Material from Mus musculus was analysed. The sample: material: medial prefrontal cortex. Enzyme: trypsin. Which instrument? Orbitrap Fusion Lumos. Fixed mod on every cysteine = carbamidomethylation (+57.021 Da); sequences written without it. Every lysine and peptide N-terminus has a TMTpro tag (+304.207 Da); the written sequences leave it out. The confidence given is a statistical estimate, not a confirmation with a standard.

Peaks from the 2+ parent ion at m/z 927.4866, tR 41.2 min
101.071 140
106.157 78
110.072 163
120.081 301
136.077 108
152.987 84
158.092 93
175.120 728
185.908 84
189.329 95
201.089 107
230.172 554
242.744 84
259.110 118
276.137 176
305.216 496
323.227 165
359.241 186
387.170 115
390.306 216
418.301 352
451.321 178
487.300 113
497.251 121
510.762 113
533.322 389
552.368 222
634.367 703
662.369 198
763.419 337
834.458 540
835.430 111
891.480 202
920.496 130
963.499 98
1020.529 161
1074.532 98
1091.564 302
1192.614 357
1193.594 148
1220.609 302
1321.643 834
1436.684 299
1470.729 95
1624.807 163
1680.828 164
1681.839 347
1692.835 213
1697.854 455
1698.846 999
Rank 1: LDETQEAEFQALR
Chance of being right: 99%
PTMs: only the fixed ones | Elemental formula: C74[13C]7H129N19[15N]2O28 | Error: +5.1 ppm | Explained intensity: 60% | Cleavages seen: 11 of 12 | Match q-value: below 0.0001 | Neutral mass: 1852.959 Da
Peak assignments: 1321.643 -> y11; 175.120 -> y1; 634.367 -> y5; 834.458 -> y7; 305.216 -> whole tag; 533.322 -> b2; 1192.614 -> y10; 418.301 -> b1; 763.419 -> b4; 1220.609 -> b8; 1091.564 -> b7; 120.081 -> Imm-F; 1436.684 -> y12; 390.306 -> a1; 891.480 -> b5; 662.369 -> b3; 359.241 -> y3; 276.137 -> int. FQ; 1020.529 -> b6; 101.071 -> Imm-Q; 487.300 -> y4; 201.089 -> int. EA; 1074.532 -> b7-NH3; 963.499 -> y8; 158.092 -> y1-NH3